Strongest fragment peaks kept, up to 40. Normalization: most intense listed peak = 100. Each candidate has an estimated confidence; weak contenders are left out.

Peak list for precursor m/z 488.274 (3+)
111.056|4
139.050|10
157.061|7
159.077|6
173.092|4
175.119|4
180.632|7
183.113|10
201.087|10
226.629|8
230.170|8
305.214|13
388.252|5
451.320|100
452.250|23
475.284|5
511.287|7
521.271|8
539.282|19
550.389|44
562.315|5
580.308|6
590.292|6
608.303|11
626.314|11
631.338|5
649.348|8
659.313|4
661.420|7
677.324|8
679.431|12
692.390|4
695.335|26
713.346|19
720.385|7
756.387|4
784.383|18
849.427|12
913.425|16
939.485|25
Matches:
1. [TMTpro]-M[Oxidation]SSSAEVK[TMTpro] 99%
Theoretical neutral mass: 1461.7994 Da
Backbone bonds with an ion: 7 of 7
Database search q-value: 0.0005
From protein: Glutathione S-transferase kappa 1 (GSTK1, A0A9F2WMG5)
Location: 110-117
Taxon: Python bivittatus
Measured neutral mass: 1461.800 Da
Matched peaks: 451.320: y1; 550.389: y2; 679.431: y3; 452.250: b1; 539.282: b2; 626.314: b3; 713.346: b4; 784.383: b5; 913.425: b6; 661.420: y3-H2O; 475.284: b2-CH4SO; 521.271: b2-H2O; 562.315: b3-CH4SO; 608.303: b3-H2O; 649.348: b4-CH4SO; 695.335: b4-H2O; 720.385: b5-CH4SO; 849.427: b6-CH4SO; 511.287: a2; 756.387: a5; 159.077: int(SA); 173.092: int(AE-CO); 201.087: int(AE); 305.214: whole tag

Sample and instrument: The sample material stems from Python bivittatus. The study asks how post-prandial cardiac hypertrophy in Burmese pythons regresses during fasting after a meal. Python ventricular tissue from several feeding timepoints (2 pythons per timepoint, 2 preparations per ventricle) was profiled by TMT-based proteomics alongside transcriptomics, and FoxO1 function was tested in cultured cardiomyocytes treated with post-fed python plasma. The sample was digested using trypsin. Acquired on Q Exactive HF-X. Fragment m/z values are singly charged equivalents where a charge could be assigned, and as recorded otherwise.